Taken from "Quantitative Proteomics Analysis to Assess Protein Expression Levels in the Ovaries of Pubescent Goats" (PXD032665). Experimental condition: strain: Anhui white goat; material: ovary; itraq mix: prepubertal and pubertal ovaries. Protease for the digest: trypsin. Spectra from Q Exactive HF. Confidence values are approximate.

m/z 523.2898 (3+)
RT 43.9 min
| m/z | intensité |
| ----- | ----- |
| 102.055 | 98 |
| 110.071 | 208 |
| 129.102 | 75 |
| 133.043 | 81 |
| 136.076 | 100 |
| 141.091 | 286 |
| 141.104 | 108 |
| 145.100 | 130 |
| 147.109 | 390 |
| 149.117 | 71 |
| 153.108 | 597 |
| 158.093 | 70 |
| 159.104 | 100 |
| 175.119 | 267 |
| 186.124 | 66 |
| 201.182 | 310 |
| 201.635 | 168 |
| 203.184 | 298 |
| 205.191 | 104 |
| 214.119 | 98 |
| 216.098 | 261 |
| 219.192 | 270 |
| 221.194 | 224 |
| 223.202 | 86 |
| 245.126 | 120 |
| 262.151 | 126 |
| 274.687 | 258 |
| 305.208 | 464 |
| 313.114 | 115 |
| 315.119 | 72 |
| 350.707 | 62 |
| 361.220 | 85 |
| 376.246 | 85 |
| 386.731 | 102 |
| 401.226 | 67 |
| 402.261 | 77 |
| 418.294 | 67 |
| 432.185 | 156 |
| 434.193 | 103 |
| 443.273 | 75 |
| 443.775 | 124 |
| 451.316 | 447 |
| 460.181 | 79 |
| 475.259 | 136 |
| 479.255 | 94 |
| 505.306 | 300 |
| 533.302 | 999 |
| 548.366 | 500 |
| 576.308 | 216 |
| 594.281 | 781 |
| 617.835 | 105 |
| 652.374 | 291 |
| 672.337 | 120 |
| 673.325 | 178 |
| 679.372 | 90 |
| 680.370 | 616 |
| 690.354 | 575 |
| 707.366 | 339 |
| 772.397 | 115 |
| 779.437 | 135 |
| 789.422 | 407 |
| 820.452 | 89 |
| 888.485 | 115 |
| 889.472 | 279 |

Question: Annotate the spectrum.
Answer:
  175.12 y1+
  262.15 y2+
  361.22 y3+
  475.26 y4+
  576.31 y5+
  690.35 y6+
  789.42 y7+
  888.49 y8+
  402.26 b1+
  533.30 b2+
  680.37 b3+
  779.44 b4+
  158.09 y1-NH3+
  245.13 y2-NH3+
  672.34 y6-H2O+
  673.33 y6-NH3+
  772.40 y7-NH3+
  505.31 a2+
  652.37 a3+

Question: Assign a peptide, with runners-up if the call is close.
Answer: (+304.21)-PMFVVNTNVSR (0.99)

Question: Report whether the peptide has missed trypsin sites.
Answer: None.

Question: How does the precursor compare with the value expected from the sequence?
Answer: Theoretical m/z 523.2904; mass error -1.2 ppm.

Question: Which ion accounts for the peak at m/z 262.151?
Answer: Ion y2+ is the peak at m/z 262.151: the last 2 residues (SR), charge 1+.

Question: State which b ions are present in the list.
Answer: b1, b2, b3 and b4.